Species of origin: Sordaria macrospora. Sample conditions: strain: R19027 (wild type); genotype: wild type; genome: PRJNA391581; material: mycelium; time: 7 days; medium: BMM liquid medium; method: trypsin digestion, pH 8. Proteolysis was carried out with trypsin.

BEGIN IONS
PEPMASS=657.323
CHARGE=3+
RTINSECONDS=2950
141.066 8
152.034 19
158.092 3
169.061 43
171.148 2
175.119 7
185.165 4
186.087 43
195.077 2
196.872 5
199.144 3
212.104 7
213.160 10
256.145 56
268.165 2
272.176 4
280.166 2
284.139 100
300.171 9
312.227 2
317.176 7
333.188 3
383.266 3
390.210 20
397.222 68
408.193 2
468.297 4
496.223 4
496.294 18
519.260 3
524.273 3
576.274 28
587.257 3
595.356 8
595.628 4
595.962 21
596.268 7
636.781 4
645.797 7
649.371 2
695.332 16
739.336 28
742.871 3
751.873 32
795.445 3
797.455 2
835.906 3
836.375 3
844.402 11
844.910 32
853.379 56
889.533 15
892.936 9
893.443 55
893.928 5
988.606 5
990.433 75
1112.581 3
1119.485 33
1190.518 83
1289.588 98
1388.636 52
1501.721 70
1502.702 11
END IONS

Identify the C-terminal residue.
Arginine, R.

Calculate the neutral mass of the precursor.
That works out to 1968.947 Da: (m/z − 1.00728) × 3.

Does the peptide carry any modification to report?
No modification to report.

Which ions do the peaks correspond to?
175.119 -> y1+ +R, 333.188 -> y3+ +SA, 390.210 -> y4+ +G, 519.260 -> y5+ +E, 576.274 -> y6+ +G, 739.336 -> y7+ +Y, 853.379 -> y8+ +N, 990.433 -> y9+ +H, 1119.485 -> y10+ +E, 1190.518 -> y11+ +A, 1289.588 -> y12+ +V, 1388.636 -> y13+ +V, 1501.721 -> y14+ +L, 844.402 -> y15++ +W, 892.936 -> y16++ +P, 595.628 -> y16+++, 186.087 -> b2+ +GQ, 587.257 -> y11-NH3++, 636.781 -> y12-NH3++, 742.871 -> y14-NH3++, 835.906 -> y15-NH3++, 169.061 -> b2-NH3+, 158.092 -> a2+, 171.148 -> int(VV-CO), 185.165 -> int(LV-CO), 199.144 -> int(VV), 213.160 -> int(LV), 256.145 -> int(PW-CO), 272.176 -> int(WL-CO), 284.139 -> int(PW), 300.171 -> int(WL), 312.227 -> int(LVV), 383.266 -> int(LVVA), 397.222 -> int(PWL), 496.294 -> int(PWLV), 595.356 -> int(PWLVV)

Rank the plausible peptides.
GQPWLVVAEHNYGEGSAR
Confidence in the match: firm
Close rivals: none in contention